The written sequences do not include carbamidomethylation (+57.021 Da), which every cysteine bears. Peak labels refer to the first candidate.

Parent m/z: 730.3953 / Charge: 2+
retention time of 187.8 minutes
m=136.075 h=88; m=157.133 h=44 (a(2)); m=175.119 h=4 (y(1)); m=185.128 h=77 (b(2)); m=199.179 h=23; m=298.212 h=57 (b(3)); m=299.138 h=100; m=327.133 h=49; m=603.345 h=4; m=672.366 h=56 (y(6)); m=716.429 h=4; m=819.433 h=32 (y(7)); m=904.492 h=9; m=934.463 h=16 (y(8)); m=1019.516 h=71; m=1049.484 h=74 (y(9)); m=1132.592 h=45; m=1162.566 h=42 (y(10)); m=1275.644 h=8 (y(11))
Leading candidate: AILIDDFPIASER
Probability: 99%
Molecular formula: C66H106N16O21 | Bond coverage: 7 of 12 | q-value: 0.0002 | Species: Pseudomonas putida | Measured neutral mass: 1458.776 Da

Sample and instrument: The sample originates from Pseudomonas putida KT2440. Sample conditions: strain: PaW85 (KT2440 isogenic); material: whole cells; genotype: rluA deletion; medium: M9 glucose + casamino acids; time: mid-log phase. The proteins underwent trypsin digestion. Measurements were performed with LTQ Orbitrap XL as the instrument.